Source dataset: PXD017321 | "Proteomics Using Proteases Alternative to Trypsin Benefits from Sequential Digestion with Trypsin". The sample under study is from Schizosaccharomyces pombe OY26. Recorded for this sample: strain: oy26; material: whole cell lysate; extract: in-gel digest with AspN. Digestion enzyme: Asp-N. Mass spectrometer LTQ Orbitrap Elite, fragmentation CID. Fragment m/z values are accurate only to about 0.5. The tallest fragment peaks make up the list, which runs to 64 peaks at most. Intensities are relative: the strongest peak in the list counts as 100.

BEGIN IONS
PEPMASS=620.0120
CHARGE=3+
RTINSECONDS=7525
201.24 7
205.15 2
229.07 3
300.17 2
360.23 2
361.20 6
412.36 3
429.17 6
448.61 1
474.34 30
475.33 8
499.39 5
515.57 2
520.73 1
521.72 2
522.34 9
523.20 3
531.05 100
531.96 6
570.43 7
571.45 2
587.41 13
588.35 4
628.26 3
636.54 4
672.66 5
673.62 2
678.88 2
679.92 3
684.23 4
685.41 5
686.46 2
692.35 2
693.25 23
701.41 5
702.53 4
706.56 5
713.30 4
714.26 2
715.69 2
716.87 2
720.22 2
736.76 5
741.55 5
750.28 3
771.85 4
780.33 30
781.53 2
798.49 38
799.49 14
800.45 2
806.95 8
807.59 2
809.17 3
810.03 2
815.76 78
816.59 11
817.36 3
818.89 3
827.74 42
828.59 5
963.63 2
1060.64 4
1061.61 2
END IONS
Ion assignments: y1 (205.15), y2 (361.20), y3 (474.34), y4 (587.41), y5 (701.41), y8 (1060.64), y8²⁺ (531.05), y13²⁺ (780.33), y14²⁺ (815.76), b2 (229.07), b3 (300.17), b7 (685.41), b8 (798.49), b12²⁺ (636.54), b13²⁺ (693.25), b15²⁺ (827.74), a2 (201.24), y14-NH3²⁺ or y14-H2O²⁺ (806.95), y3 M+1 (475.33), y4 M+1 (588.35), b7 M+1 (686.46), b8 M+1 (799.49), y8 M+1 (1061.61)
Ranked matches:
- DLASKIGIPFDNILRW 99%
Mods: none
Calculated mass: 1857.0149 Da
Bonds covered: 9 of 15
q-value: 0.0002
Order not fixed by the main ion series: D1-L2, S4-G7, P9-D11